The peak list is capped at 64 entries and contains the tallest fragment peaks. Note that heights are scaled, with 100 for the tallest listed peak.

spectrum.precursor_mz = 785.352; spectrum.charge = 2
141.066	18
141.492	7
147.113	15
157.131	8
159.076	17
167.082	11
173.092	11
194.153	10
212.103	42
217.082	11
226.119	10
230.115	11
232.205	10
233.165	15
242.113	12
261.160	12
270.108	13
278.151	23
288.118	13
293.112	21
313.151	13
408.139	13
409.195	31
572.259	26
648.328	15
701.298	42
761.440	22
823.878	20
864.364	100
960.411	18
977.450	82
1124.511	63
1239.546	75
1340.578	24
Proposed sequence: ASATDFLYEYMMK (confidence 99%)
Modifications: none | Chemical formula: C71H104N14O22S2 | Calculated monoisotopic mass: 1568.6891 Da | Share of listed intensity explained: 83% | Neutral mass: 1568.689 Da
Identified fragments: 147.113 y1, 278.151 y2, 409.195 y3, 572.259 y4, 701.298 y5, 864.364 y6, 977.450 y7, 1124.511 y8, 1239.546 y9, 1340.578 y10, 159.076 b2, 230.115 b3, 960.411 y7-NH3, 141.066 b2-H2O, 212.103 b3-H2O, 313.151 b4-H2O, 173.092 internal AT, 217.082 internal TD, 233.165 internal FL-CO, 261.160 internal FL, 270.108 internal ATD-H2O, 288.118 internal ATD, 293.112 internal YE

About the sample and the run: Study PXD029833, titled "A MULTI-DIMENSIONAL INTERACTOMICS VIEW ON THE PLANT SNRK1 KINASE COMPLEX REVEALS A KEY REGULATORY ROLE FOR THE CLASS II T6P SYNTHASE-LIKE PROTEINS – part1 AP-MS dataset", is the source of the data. Taxonomy: Arabidopsis thaliana. The proteins had been digested by trypsin.